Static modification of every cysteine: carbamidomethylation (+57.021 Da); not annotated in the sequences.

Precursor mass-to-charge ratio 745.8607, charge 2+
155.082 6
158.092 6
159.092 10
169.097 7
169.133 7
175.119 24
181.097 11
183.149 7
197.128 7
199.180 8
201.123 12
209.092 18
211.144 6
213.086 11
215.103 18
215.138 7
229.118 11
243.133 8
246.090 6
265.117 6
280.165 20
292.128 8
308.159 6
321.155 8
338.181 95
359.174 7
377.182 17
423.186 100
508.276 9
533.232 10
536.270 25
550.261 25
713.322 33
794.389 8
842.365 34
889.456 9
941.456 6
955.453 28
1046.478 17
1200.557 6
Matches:
1. [Gln->pyro-Glu]-QPVDLLEYPDYR, probability 0.99
Modifications: cyclisation to pyroglutamate on the N-terminus
Share of listed intensity explained: 81%
Protein match: PH-interacting protein (PHIP, Q8WWQ0)
Protein's organism: Homo sapiens
Residues the ladder does not order: Q1-P2, P9-D10
Ion assignments: 175.119 -> y1, 338.181 -> y2, 550.261 -> y4, 713.322 -> y5, 842.365 -> y6, 955.453 -> y7, 209.092 -> b2, 308.159 -> b3, 423.186 -> b4, 536.270 -> b5, 941.456 -> b8, 158.092 -> y1-NH3, 321.155 -> y2-NH3, 533.232 -> y4-NH3, 181.097 -> a2, 280.165 -> a3, 508.276 -> a5, 169.133 -> PV-CO internal, 197.128 -> PV internal, 201.123 -> DL-CO internal, 213.086 -> PD internal, 215.103 -> VD internal, 215.138 -> LE-CO internal, 229.118 -> DL internal, 243.133 -> LE internal

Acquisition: Origin (species): Homo sapiens. Sample conditions: strain: HEK-293; material: cells; method: Q Exactive shotgun LC-MS/MS. The proteins were cleaved with trypsin. Note that fragmentation was by HCD.